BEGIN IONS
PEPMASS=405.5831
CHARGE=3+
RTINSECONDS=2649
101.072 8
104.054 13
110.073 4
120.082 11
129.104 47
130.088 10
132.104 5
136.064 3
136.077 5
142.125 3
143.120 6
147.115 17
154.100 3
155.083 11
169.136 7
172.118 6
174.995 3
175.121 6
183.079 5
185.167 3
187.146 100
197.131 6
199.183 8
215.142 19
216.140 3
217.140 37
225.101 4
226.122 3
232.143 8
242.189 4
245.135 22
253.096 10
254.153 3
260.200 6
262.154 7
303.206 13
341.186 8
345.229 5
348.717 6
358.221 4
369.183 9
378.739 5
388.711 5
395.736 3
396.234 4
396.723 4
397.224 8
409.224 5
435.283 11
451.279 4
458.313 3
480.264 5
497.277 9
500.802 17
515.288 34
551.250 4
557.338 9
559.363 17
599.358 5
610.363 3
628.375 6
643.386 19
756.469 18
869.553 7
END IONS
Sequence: TLMLIKPDGVK [99%]
Mass error: +14.0 ppm | Intensity explained: 64% | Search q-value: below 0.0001 | Precursor neutral mass: 1213.727 Da
Peak annotations:
- 104.054: imm M
- 129.104: y1-18
- 130.088: y1-17
- 147.115: y1
- 187.146: a2
- 197.131: b2-18
- 215.142: b2
- 217.140: int(LM-28)
- 242.189: int(IK)
- 245.135: int(LM)
- 303.206: y3
- 341.186: int(KPD)
- 358.221: int(LML)
- 369.183: int(PDGV)
- 378.739: y7^2
- 435.283: y8^2
- 497.277: y5-18
- 500.802: y9^2
- 515.288: y5
- 643.386: y6
- 756.469: y7
- 869.553: y8

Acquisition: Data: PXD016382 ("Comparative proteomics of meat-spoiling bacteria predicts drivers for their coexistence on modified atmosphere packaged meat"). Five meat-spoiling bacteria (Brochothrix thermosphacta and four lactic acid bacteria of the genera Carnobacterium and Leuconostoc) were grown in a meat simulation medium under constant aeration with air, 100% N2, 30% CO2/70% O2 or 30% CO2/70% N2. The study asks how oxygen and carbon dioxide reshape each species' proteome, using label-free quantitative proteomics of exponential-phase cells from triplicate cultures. Experimental condition: material: bacterial cells; medium: meat simulation medium; time: exponential growth phase. Digested with trypsin. Fragmentation by HCD; spectra measured on Q Exactive HF-X.